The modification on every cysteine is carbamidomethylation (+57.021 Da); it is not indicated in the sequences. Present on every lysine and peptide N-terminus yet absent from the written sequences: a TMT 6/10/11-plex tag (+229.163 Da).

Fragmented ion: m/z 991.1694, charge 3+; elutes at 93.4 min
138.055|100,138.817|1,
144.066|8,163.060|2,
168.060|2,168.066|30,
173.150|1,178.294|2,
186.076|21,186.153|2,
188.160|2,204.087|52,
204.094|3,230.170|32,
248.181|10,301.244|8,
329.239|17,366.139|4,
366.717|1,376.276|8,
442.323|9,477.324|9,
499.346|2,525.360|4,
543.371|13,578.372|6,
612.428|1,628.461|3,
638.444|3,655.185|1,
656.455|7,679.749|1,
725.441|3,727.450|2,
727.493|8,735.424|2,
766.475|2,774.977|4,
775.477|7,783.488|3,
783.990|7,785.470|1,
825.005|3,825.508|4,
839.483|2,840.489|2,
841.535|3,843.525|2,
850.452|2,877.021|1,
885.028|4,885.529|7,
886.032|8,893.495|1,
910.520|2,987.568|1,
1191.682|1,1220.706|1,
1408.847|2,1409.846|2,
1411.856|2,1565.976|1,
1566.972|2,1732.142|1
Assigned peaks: y1 +K = 376.276; y2 +T = 477.324; y3 +T = 578.372; y4 +F = 725.441; y5 +N = 839.483; y6 +A = 910.520; b1 +V = 329.239; b2 +L = 442.323; b3 +T = 543.371; b4 +L = 656.455; b5 +A = 727.493; b6 +N = 841.535; y6-17 = 893.495; y9-17 = 1220.706; b3-18 = 525.360; b4-18 = 638.444; a1 = 301.244; a4 = 628.461; ox HexNAc fragment = 138.055; ox HexNAc fragment = 144.066; ox HexNAc-2H2O = 168.066; ox HexNAc-H2O = 186.076; ox HexNAc = 204.087; ox HexHexNAc = 366.139; Y0^2 = 783.488; Y1^2 = 885.028; Y0 = 1565.976; tag ion = 230.170; y5 iso1 = 840.489; Y1^2 iso1 = 885.529; Y1^2 iso2 = 886.032; Y0 iso1 = 1566.972
Candidate sequences:
#1 VLTLANFTTK carrying about 1404 Da of N-glycan of unsettled composition, taking the precursor as the M+2 isotope peak, probability 0.90
Measured neutral mass: 2970.486 Da

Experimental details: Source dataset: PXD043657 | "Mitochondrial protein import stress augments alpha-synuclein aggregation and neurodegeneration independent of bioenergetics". Species sampled: Mus musculus. Enzyme used for proteolysis: trypsin. Instrument | Orbitrap Fusion Lumos.